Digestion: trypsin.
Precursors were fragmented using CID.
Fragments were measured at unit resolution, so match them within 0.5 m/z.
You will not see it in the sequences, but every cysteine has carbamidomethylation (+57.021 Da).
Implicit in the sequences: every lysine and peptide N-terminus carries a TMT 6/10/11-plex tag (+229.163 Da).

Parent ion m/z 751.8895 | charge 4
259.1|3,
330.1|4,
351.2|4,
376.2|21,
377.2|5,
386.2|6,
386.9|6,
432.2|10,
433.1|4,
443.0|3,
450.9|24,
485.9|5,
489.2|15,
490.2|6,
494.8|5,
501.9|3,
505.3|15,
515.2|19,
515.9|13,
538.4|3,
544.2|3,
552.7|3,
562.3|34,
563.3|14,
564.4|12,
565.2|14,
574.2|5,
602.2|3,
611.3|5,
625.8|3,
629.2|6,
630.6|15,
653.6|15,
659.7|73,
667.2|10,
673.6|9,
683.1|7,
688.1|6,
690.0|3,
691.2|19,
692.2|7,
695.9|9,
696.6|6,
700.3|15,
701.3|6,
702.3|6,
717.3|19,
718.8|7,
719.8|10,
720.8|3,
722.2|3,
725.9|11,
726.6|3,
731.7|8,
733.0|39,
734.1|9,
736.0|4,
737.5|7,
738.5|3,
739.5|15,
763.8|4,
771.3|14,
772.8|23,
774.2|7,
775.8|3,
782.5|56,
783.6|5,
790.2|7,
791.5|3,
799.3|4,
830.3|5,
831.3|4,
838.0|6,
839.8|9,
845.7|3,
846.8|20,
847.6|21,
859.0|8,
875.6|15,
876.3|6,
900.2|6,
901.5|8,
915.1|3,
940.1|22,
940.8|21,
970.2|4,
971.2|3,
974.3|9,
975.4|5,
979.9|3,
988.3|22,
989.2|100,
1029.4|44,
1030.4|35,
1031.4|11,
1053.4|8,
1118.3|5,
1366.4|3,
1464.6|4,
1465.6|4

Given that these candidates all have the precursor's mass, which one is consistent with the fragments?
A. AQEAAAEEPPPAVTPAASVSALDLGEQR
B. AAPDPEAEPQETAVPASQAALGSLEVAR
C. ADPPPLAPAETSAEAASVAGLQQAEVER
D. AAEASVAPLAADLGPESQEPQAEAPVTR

A, AQEAAAEEPPPAVTPAASVSALDLGEQR.

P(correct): 99%
Annotated peaks: y3 at 432.2; y4 at 489.2; y5 at 602.2; y6 at 717.3; y7 at 830.3; y8 at 901.5; y19²⁺ at 940.1; b4 at 629.2; b5 at 700.3; b6 at 771.3; b8 at 1029.4; b8²⁺ at 515.2; b4-H2O at 611.3; y9 or y20²⁺ at 988.3; y3 13C at 433.1; y4 13C at 490.2; b5 13C at 701.3; b8 13C at 1030.4